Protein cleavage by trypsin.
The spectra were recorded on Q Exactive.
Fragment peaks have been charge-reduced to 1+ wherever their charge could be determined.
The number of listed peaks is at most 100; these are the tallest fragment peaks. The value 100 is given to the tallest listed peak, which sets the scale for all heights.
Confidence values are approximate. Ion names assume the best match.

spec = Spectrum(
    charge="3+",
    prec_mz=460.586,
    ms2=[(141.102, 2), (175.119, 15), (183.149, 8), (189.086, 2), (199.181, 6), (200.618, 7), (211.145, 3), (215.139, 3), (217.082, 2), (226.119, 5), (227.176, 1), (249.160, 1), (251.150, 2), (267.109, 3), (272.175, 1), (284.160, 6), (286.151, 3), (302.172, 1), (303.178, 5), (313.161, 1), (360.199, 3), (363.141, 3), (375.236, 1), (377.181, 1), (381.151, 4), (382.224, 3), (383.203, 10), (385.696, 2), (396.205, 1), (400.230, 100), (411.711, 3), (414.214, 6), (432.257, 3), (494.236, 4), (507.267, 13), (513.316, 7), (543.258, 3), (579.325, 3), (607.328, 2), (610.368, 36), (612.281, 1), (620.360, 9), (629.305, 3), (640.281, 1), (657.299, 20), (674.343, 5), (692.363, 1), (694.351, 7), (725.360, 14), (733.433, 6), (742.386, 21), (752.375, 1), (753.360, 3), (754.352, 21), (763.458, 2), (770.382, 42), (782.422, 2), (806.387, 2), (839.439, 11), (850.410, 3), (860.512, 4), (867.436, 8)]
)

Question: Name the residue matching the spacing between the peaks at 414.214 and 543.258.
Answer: The gap equals 129.044 and corresponds to glutamate (E), which has a residue mass of 129.043.

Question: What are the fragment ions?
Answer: 175.119 = y1 | 183.149 = int. LP-CO | 200.618 = y3++ | 211.145 = int. LP | 226.119 = int. PQ | 249.160 = a2 | 251.150 = int. LH | 267.109 = int. HE | 286.151 = y2-NH3 | 303.178 = y2 | 363.141 = int. HEN-H2O | 377.181 = b6-NH3++ | 381.151 = int. HEN | 383.203 = y3-NH3 | 385.696 = b6++ | 396.205 = b3-H2O | 400.230 = y3 | 414.214 = b3 | 494.236 = int. LHEN | 513.316 = y4 | 543.258 = b4 | 610.368 = y5 | 629.305 = a5 | 657.299 = b5 | 742.386 = a6 | 752.375 = b6-H2O | 753.360 = b6-NH3 | 770.382 = b6 | 839.439 = a7 | 850.410 = b7-NH3 | 867.436 = b7

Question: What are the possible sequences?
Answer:
- YLHENLPIPQR	99%

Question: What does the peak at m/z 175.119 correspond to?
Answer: The annotation at m/z 175.119 is y1, which stands for the last residue (R), charge 1+.

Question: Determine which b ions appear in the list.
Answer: b3, b4, b5, b6 and b7.

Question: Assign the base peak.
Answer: m/z 400.230 is y3: the last 3 residues (PQR), charge 1+.

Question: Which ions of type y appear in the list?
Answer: y1, y2, y3, y4 and y5.